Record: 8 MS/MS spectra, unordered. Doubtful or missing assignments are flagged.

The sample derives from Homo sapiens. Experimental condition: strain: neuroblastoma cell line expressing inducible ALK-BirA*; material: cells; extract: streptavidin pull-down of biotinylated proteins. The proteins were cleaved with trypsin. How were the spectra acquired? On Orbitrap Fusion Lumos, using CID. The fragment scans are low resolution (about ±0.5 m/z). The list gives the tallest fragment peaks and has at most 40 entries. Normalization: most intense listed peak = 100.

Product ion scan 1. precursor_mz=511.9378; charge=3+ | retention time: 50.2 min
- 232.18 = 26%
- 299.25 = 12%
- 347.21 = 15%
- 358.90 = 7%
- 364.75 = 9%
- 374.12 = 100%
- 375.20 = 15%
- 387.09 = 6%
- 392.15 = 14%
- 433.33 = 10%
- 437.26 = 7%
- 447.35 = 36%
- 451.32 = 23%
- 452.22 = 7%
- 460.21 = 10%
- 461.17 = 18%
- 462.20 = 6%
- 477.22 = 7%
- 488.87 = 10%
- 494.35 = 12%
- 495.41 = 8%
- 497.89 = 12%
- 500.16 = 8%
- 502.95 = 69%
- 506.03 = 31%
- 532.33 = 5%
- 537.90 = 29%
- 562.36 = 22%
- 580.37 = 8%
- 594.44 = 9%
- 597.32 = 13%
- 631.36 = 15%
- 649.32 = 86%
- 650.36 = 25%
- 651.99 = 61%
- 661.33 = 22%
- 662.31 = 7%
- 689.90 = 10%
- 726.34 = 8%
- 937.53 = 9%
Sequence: (tmtpro)-VQEFEHIN(deam)GR 99%
Calculated mass: 1532.7908 Da; Bond coverage: 7 of 9
Fragment annotation:
- 232.18 = 26% "y(2)+"
- 299.25 = 12% "y(5)++"
- 347.21 = 15% "y(3)+"
- 358.90 = 7% "?"
- 364.75 = 9% "?"
- 374.12 = 100% "?"
- 375.20 = 15% "?"
- 387.09 = 6% "?"
- 392.15 = 14% "?"
- 433.33 = 10% "?"
- 437.26 = 7% "y(7)++"
- 447.35 = 36% "?"
- 451.32 = 23% "?"
- 452.22 = 7% "?"
- 460.21 = 10% "y(4)+"
- 461.17 = 18% "?"
- 462.20 = 6% "?"
- 477.22 = 7% "?"
- 488.87 = 10% "?"
- 494.35 = 12% "?"
- 495.41 = 8% "?"
- 497.89 = 12% "?"
- 500.16 = 8% "?"
- 502.95 = 69% "?"
- 506.03 = 31% "precursor-H2O+++"
- 532.33 = 5% "b(2)+"
- 537.90 = 29% "b(6)++"
- 562.36 = 22% "?"
- 580.37 = 8% "y(5)-NH3+"
- 594.44 = 9% "b(7)++"
- 597.32 = 13% "y(5)+"
- 631.36 = 15% "?"
- 649.32 = 86% "?"
- 650.36 = 25% "?"
- 651.99 = 61% "b(8)++"
- 661.33 = 22% "b(3)+"
- 662.31 = 7% "b(3)+ 13C"
- 689.90 = 10% "?"
- 726.34 = 8% "y(6)+"
- 937.53 = 9% "b(5)+"

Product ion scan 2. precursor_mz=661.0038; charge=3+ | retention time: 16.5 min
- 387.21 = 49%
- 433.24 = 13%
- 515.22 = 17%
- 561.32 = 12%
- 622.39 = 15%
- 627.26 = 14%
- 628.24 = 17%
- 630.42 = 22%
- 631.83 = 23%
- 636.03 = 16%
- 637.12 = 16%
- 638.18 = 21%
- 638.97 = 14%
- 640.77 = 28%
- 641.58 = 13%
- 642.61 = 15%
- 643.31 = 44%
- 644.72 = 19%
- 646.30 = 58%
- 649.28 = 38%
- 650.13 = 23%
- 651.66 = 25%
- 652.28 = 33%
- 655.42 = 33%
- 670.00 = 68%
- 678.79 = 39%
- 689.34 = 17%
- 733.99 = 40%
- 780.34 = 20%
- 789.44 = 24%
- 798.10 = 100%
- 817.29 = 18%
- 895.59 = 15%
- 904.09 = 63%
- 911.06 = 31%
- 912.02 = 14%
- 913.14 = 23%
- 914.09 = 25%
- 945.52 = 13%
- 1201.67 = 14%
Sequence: (tmtpro)-QQQQQQQHQQPN(deam)R 98%
Calculated mass: 1979.9846 Da; Bond coverage: 10 of 12
Fragment annotation:
- 387.21 = 49% "y(3)+"
- 433.24 = 13% "b(1)+"
- 515.22 = 17% "y(4)+"
- 561.32 = 12% "b(2)+"
- 622.39 = 15% "?"
- 627.26 = 14% "?"
- 628.24 = 17% "?"
- 630.42 = 22% "?"
- 631.83 = 23% "?"
- 636.03 = 16% "?"
- 637.12 = 16% "?"
- 638.18 = 21% "?"
- 638.97 = 14% "?"
- 640.77 = 28% "?"
- 641.58 = 13% "?"
- 642.61 = 15% "?"
- 643.31 = 44% "y(5)+"
- 644.72 = 19% "?"
- 646.30 = 58% "?"
- 649.28 = 38% "?"
- 650.13 = 23% "?"
- 651.66 = 25% "?"
- 652.28 = 33% "?"
- 655.42 = 33% "?"
- 670.00 = 68% "b(8)++"
- 678.79 = 39% "?"
- 689.34 = 17% "b(3)+"
- 733.99 = 40% "b(9)++"
- 780.34 = 20% "y(6)+"
- 789.44 = 24% "?"
- 798.10 = 100% "b(10)++"
- 817.29 = 18% "b(4)+"
- 895.59 = 15% "?"
- 904.09 = 63% "b(12)++"
- 911.06 = 31% "?"
- 912.02 = 14% "?"
- 913.14 = 23% "?"
- 914.09 = 25% "?"
- 945.52 = 13% "b(5)+"
- 1201.67 = 14% "b(7)+"

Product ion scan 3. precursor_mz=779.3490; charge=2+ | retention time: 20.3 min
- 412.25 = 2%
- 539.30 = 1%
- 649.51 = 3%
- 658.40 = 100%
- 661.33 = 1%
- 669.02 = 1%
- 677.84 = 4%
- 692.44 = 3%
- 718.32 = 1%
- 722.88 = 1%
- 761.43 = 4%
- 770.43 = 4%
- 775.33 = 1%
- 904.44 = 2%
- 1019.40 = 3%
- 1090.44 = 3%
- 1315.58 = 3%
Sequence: LEPQADEGGGGGSGGGGR 90%
Calculated mass: 1556.6815 Da; Bond coverage: 7 of 17
Fragment annotation:
- 412.25 = 2% "?"
- 539.30 = 1% "b(5)+"
- 649.51 = 3% "y(16)-H2O++"
- 658.40 = 100% "y(16)++"
- 661.33 = 1% "y(9)+"
- 669.02 = 1% "?"
- 677.84 = 4% "?"
- 692.44 = 3% "?"
- 718.32 = 1% "y(10)+"
- 722.88 = 1% "?"
- 761.43 = 4% "?"
- 770.43 = 4% "precursor-H2O++"
- 775.33 = 1% "y(11)+"
- 904.44 = 2% "y(12)+"
- 1019.40 = 3% "y(13)+"
- 1090.44 = 3% "y(14)+"
- 1315.58 = 3% "y(16)+"

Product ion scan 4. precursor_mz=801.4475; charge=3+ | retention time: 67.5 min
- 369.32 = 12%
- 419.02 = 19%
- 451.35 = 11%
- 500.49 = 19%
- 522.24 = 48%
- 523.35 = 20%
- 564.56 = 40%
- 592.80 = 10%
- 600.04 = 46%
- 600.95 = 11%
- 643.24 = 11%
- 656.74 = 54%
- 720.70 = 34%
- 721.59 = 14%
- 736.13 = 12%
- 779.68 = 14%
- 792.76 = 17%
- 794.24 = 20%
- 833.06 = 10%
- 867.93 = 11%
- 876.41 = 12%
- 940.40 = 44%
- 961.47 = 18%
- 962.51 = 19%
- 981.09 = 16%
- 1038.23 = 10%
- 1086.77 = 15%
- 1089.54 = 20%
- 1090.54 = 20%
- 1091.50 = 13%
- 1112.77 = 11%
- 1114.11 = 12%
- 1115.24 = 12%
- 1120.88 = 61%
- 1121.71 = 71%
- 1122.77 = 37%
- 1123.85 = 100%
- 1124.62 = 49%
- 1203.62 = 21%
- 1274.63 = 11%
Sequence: (tmtpro)-K(tmtpro)VYGAAIQFYEPYSR at M+2 80%; (tmtpro)-K(tmtpro)VYGAAIQ(deam)FYEPYSR at M+1 20%
A deamidated peptide is hard to tell from a heavier isotope of the unmodified one.
Fragment annotation (best match):
- 369.32 = 12% "b(1)++"
- 419.02 = 19% "b(2)++"
- 451.35 = 11% "?"
- 500.49 = 19% "b(3)++"
- 522.24 = 48% "y(4)+"
- 523.35 = 20% "y(4)+ 13C"
- 564.56 = 40% "b(5)++"
- 592.80 = 10% "y(9)-H2O++"
- 600.04 = 46% "b(6)++"
- 600.95 = 11% "?"
- 643.24 = 11% "?"
- 656.74 = 54% "b(7)++"
- 720.70 = 34% "b(8)++"
- 721.59 = 14% "?"
- 736.13 = 12% "?"
- 779.68 = 14% "?"
- 792.76 = 17% "?"
- 794.24 = 20% "b(9)++"
- 833.06 = 10% "?"
- 867.93 = 11% "?"
- 876.41 = 12% "?"
- 940.40 = 44% "b(11)++"
- 961.47 = 18% "y(7)+"
- 962.51 = 19% "?"
- 981.09 = 16% "?"
- 1038.23 = 10% "?"
- 1086.77 = 15% "?"
- 1089.54 = 20% "y(8)+"
- 1090.54 = 20% "?"
- 1091.50 = 13% "?"
- 1112.77 = 11% "?"
- 1114.11 = 12% "b(14)++"
- 1115.24 = 12% "?"
- 1120.88 = 61% "?"
- 1121.71 = 71% "?"
- 1122.77 = 37% "?"
- 1123.85 = 100% "?"
- 1124.62 = 49% "?"
- 1203.62 = 21% "?"
- 1274.63 = 11% "?"

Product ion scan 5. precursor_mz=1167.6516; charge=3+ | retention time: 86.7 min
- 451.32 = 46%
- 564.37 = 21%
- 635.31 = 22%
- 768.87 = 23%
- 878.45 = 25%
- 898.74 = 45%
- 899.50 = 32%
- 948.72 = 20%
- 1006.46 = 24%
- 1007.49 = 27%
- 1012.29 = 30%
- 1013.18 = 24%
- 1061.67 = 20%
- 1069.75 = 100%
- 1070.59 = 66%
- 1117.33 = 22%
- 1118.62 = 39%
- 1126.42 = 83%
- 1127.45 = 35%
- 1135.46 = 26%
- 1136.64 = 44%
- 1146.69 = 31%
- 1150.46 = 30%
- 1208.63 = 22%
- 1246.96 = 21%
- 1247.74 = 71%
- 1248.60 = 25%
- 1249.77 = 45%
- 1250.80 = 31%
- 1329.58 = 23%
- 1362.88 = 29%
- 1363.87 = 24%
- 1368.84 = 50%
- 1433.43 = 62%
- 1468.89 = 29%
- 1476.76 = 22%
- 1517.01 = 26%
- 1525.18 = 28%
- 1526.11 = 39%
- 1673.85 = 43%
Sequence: (tmtpro)-VNK(tmtpro)EESLQMQ(deam)VQDILEQNEALK(tmtpro) at M+1 35%; (tmtpro)-VNK(tmtpro)EESLQMQVQDILEQ(deam)NEALK(tmtpro) at M+1 15%; (tmtpro)-VNK(tmtpro)EESLQMQVQDILEQNEALK(tmtpro) at M+2 10%; (tmtpro)-VNK(tmtpro)EESLQMQVQ(deam)DILEQNEALK(tmtpro) at M+1 10%
A deamidated peptide is hard to tell from a heavier isotope of the unmodified one.
Fragment annotation (best match):
- 451.32 = 46% "y(1)+"
- 564.37 = 21% "y(2)+"
- 635.31 = 22% "y(3)+"
- 768.87 = 23% "b(8)++"
- 878.45 = 25% "y(5)+"
- 898.74 = 45% "?"
- 899.50 = 32% "?"
- 948.72 = 20% "b(11)++"
- 1006.46 = 24% "y(6)+"
- 1007.49 = 27% "?"
- 1012.29 = 30% "b(12)++"
- 1013.18 = 24% "?"
- 1061.67 = 20% "b(4)-H2O+ or b(13)-NH3++"
- 1069.75 = 100% "?"
- 1070.59 = 66% "?"
- 1117.33 = 22% "?"
- 1118.62 = 39% "?"
- 1126.42 = 83% "b(14)++"
- 1127.45 = 35% "?"
- 1135.46 = 26% "y(7)+"
- 1136.64 = 44% "?"
- 1146.69 = 31% "y(17)++"
- 1150.46 = 30% "?"
- 1208.63 = 22% "b(5)+"
- 1246.96 = 21% "?"
- 1247.74 = 71% "b(16)++"
- 1248.60 = 25% "?"
- 1249.77 = 45% "?"
- 1250.80 = 31% "?"
- 1329.58 = 23% "?"
- 1362.88 = 29% "?"
- 1363.87 = 24% "?"
- 1368.84 = 50% "b(18)++"
- 1433.43 = 62% "b(19)++"
- 1468.89 = 29% "b(20)++"
- 1476.76 = 22% "y(10)+"
- 1517.01 = 26% "?"
- 1525.18 = 28% "b(21)++"
- 1526.11 = 39% "?"
- 1673.85 = 43% "?"

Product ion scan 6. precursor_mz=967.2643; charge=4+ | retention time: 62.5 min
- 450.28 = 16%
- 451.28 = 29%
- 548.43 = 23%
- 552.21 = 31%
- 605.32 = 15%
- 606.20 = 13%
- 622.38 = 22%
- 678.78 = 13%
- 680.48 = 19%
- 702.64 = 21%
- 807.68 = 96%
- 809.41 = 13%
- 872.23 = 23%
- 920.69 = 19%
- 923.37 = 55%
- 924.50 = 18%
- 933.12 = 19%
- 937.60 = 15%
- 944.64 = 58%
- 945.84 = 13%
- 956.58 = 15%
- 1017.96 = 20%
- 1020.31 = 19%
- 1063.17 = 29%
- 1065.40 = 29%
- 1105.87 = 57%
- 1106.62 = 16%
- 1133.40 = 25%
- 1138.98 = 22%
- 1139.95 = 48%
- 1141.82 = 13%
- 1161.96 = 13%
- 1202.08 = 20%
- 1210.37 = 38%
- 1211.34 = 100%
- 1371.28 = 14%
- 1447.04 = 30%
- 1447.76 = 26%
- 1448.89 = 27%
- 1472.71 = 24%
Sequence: (tmtpro)-HTHVQDGEAGGITQQIGATNVPLEAINEQTK(tmtpro) at M+1 45%; (tmtpro)-HTHVQ(deam)DGEAGGITQQIGATNVPLEAINEQTK(tmtpro) 30%
A deamidated peptide is hard to tell from a heavier isotope of the unmodified one.
Fragment annotation (best match):
- 450.28 = 16% "?"
- 451.28 = 29% "y(1)+"
- 548.43 = 23% "?"
- 552.21 = 31% "y(2)+"
- 605.32 = 15% "?"
- 606.20 = 13% "?"
- 622.38 = 22% "b(15)+++"
- 678.78 = 13% "b(17)+++"
- 680.48 = 19% "y(3)+ or b(3)+"
- 702.64 = 21% "b(18)+++"
- 807.68 = 96% "?"
- 809.41 = 13% "y(4)+"
- 872.23 = 23% "?"
- 920.69 = 19% "?"
- 923.37 = 55% "y(5)+"
- 924.50 = 18% "y(5)+ 13C"
- 933.12 = 19% "?"
- 937.60 = 15% "?"
- 944.64 = 58% "y(15)++"
- 945.84 = 13% "?"
- 956.58 = 15% "?"
- 1017.96 = 20% "b(17)++"
- 1020.31 = 19% "?"
- 1063.17 = 29% "?"
- 1065.40 = 29% "y(17)++"
- 1105.87 = 57% "?"
- 1106.62 = 16% "?"
- 1133.40 = 25% "?"
- 1138.98 = 22% "b(30)+++"
- 1139.95 = 48% "?"
- 1141.82 = 13% "?"
- 1161.96 = 13% "?"
- 1202.08 = 20% "?"
- 1210.37 = 38% "b(21)++"
- 1211.34 = 100% "?"
- 1371.28 = 14% "?"
- 1447.04 = 30% "y(10)+"
- 1447.76 = 26% "?"
- 1448.89 = 27% "?"
- 1472.71 = 24% "?"

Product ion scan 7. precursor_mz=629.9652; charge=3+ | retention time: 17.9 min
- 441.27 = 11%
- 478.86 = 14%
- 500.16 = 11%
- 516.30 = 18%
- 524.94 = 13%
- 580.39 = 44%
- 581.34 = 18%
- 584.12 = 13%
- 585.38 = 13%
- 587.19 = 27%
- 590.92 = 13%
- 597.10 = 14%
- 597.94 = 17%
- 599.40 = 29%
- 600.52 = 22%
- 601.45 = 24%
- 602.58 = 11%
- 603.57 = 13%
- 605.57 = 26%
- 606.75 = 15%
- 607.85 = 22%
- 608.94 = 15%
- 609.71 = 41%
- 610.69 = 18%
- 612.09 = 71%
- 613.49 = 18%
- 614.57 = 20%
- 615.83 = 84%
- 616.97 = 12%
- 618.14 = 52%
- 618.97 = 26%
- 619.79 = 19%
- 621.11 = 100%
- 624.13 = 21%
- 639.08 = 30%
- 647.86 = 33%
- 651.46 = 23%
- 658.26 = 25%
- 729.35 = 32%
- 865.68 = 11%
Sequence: (tmtpro)-HAETSSGGQAASSHEQ 70%
Fragment annotation:
- 441.27 = 11% "?"
- 478.86 = 14% "?"
- 500.16 = 11% "y(4)+"
- 516.30 = 18% "b(8)++"
- 524.94 = 13% "?"
- 580.39 = 44% "b(9)++"
- 581.34 = 18% "?"
- 584.12 = 13% "?"
- 585.38 = 13% "?"
- 587.19 = 27% "y(5)+"
- 590.92 = 13% "?"
- 597.10 = 14% "?"
- 597.94 = 17% "?"
- 599.40 = 29% "?"
- 600.52 = 22% "?"
- 601.45 = 24% "?"
- 602.58 = 11% "?"
- 603.57 = 13% "?"
- 605.57 = 26% "?"
- 606.75 = 15% "?"
- 607.85 = 22% "?"
- 608.94 = 15% "?"
- 609.71 = 41% "?"
- 610.69 = 18% "?"
- 612.09 = 71% "?"
- 613.49 = 18% "?"
- 614.57 = 20% "?"
- 615.83 = 84% "b(10)++"
- 616.97 = 12% "?"
- 618.14 = 52% "?"
- 618.97 = 26% "?"
- 619.79 = 19% "?"
- 621.11 = 100% "?"
- 624.13 = 21% "?"
- 639.08 = 30% "?"
- 647.86 = 33% "?"
- 651.46 = 23% "b(11)++"
- 658.26 = 25% "y(6)+"
- 729.35 = 32% "y(7)+"
- 865.68 = 11% "?"

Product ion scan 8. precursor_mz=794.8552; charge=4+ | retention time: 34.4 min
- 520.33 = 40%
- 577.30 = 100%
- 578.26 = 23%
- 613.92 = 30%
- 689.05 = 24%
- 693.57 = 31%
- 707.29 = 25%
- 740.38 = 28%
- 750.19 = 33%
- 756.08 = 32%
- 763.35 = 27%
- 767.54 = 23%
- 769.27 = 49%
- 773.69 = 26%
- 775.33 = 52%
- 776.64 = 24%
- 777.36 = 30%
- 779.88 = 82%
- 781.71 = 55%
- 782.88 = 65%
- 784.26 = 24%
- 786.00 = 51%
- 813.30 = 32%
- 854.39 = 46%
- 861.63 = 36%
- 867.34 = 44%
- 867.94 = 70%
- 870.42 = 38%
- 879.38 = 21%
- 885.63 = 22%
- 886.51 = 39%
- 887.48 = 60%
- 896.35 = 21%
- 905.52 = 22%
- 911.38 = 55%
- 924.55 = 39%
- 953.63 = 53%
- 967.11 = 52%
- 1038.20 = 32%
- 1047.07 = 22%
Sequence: (tmtpro)-GGSGGSYGRGSRGGSGGSYGGGGSGGGYGGGSGSR at M+2 90%
Calculated mass: 3173.4180 Da; Bond coverage: 10 of 34
Fragment annotation:
- 520.33 = 40% "y(6)+"
- 577.30 = 100% "y(7)+"
- 578.26 = 23% "y(7)+ 13C"
- 613.92 = 30% "?"
- 689.05 = 24% "?"
- 693.57 = 31% "?"
- 707.29 = 25% "b(6)+"
- 740.38 = 28% "y(8)+"
- 750.19 = 33% "?"
- 756.08 = 32% "?"
- 763.35 = 27% "?"
- 767.54 = 23% "y(19)++"
- 769.27 = 49% "y(28)+++"
- 773.69 = 26% "?"
- 775.33 = 52% "?"
- 776.64 = 24% "?"
- 777.36 = 30% "?"
- 779.88 = 82% "?"
- 781.71 = 55% "?"
- 782.88 = 65% "?"
- 784.26 = 24% "?"
- 786.00 = 51% "?"
- 813.30 = 32% "?"
- 854.39 = 46% "y(10)+"
- 861.63 = 36% "?"
- 867.34 = 44% "?"
- 867.94 = 70% "y(22)++"
- 870.42 = 38% "b(7)+"
- 879.38 = 21% "?"
- 885.63 = 22% "?"
- 886.51 = 39% "?"
- 887.48 = 60% "?"
- 896.35 = 21% "y(23)++"
- 905.52 = 22% "?"
- 911.38 = 55% "y(11)+"
- 924.55 = 39% "?"
- 953.63 = 53% "?"
- 967.11 = 52% "?"
- 1038.20 = 32% "?"
- 1047.07 = 22% "?"